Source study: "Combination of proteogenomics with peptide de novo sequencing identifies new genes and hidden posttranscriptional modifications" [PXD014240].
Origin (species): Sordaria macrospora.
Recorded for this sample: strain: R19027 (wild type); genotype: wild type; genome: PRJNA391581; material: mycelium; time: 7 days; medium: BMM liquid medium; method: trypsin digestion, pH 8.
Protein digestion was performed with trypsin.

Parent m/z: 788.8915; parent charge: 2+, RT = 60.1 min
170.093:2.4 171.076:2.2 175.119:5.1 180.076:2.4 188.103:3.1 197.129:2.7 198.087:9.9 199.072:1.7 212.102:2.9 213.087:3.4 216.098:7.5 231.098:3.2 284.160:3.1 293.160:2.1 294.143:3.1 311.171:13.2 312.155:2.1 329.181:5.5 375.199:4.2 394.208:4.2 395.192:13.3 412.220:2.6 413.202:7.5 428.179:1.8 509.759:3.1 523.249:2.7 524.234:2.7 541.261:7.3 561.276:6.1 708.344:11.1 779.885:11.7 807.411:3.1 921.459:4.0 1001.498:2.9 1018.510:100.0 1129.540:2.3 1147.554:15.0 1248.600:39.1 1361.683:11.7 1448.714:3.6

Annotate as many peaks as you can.
y1 at 175.119, y3 at 375.199, y4 at 561.276, y5 at 708.344, y6 at 807.411, y7 at 921.459, y8 at 1018.510, y8++ at 509.759, y9 at 1147.554, y10 at 1248.600, y11 at 1361.683, y12 at 1448.714, b2 at 216.098, b3 at 329.181, y9-H2O at 1129.540, b2-H2O at 198.087, b2-NH3 at 199.072, b3-H2O at 311.171, b3-NH3 at 312.155, b4-H2O at 412.220, b4-NH3 at 413.202, b5-H2O at 541.261, a2 at 188.103, precursor-H2O++ at 779.885, internal-PN at 212.102, internal-TE-H2O at 213.087, internal-TE at 231.098

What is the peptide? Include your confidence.
QSITEPNVFWAER, 0.99

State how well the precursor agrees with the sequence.
Theory gives m/z 788.8914; the error is then +0.2 ppm.